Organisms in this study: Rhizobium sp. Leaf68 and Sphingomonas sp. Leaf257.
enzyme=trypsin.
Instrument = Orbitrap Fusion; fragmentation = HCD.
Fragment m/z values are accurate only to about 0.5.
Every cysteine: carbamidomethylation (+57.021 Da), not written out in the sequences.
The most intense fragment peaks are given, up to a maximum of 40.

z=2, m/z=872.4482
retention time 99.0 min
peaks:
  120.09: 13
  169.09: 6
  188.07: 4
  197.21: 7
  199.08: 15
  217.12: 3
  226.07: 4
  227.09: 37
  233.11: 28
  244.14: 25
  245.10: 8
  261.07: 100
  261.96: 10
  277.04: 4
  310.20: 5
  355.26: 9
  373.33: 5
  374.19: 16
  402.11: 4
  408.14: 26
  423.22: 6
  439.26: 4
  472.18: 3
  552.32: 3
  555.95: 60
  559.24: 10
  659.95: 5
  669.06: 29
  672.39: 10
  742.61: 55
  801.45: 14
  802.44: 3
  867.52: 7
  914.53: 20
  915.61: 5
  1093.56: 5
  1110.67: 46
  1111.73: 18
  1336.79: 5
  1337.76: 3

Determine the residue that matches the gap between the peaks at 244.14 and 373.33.
They sit 129.19 apart, and that matches glutamate (E) (residue mass 129.04).

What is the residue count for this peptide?
Length: 15 residues.

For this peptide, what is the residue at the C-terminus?
Lysine, K.

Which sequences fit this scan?
1. MEFPEPVIELSVEPK, probability 99%

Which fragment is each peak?
261.07 is b2; 555.95 is y10++; 742.61 is y13++; 1110.67 is y10; 227.09 is y2-NH3; 669.06 is y12++; 233.11 is a2; 408.14 is b3; 244.14 is y2; 914.53 is y8; 1111.73 is y10 13C; 801.45 is y7; 120.09 is imm(F); 672.39 is y6; 559.24 is y5; 355.26 is y3-H2O; 373.33 is y3; 659.95 is y12-H2O++; 1336.79 is y12; 1093.56 is y10-NH3; 915.61 is y8 13C; 226.07 is y2-H2O; 472.18 is y4; 1337.76 is y12 13C

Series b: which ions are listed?
b2 and b3.

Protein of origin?
Elongation factor G (fusA, A0A147J999, Sphingomonas sanguinis), residues 401 to 415 (other genes whose proteins hold it: 1).